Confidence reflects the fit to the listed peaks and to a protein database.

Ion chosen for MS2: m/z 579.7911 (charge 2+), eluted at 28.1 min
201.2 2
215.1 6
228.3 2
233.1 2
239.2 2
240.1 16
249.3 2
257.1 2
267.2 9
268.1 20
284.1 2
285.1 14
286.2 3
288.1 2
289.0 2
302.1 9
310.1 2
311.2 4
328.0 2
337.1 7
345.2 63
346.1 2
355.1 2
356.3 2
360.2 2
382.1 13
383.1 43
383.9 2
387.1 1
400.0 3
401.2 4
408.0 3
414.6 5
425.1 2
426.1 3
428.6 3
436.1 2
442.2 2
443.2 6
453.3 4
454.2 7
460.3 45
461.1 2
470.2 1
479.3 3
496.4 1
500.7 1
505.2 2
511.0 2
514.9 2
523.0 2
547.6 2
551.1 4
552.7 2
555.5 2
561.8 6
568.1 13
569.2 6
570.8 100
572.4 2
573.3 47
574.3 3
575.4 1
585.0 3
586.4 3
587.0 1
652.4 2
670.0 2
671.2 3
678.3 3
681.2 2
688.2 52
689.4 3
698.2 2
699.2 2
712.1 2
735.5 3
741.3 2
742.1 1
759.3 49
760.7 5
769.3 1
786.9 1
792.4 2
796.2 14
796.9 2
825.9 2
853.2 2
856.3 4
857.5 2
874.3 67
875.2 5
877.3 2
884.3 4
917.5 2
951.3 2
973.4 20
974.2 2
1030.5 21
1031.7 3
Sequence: QGVDADIN[Deamidated]GLR (confidence 90%)
PTMs: deamidation on N8
Theoretical neutral mass: 1157.5677 Da
Mass error: -0.0 ppm
Matched intensity: 74%
Protein: Keratin, type I cytoskeletal 9 (KRT9, P35527)
Position in protein: 251-261
Observed mass: 1157.568 Da
Residues whose order the peaks leave open: G9-R11
Marked peaks:
  267.2 b3-H2O
  268.1 b3-NH3
  285.1 b3
  345.2 y3
  382.1 b4-H2O
  383.1 b4-NH3
  442.2 y4-H2O
  454.2 b5-NH3
  460.3 y4
  461.1 y4 M+1
  568.1 b6-H2O
  570.8 precursor-H2O 2+
  573.3 y5
  574.3 y5 M+1
  681.2 b7-H2O
  688.2 y6
  759.3 y7
  796.2 b8-H2O
  874.3 y8
  875.2 y8 M+1
  973.4 y9
  1030.5 y10

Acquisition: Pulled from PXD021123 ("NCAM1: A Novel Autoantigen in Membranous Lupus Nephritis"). Derived from Homo sapiens. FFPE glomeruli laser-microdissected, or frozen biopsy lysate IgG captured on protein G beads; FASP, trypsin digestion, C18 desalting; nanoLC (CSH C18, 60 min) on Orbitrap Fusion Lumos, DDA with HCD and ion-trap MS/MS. Enzymatic digestion was performed using trypsin. Run on Orbitrap Fusion Lumos, fragmented with HCD. The fragment scans are low resolution (about ±0.5 m/z).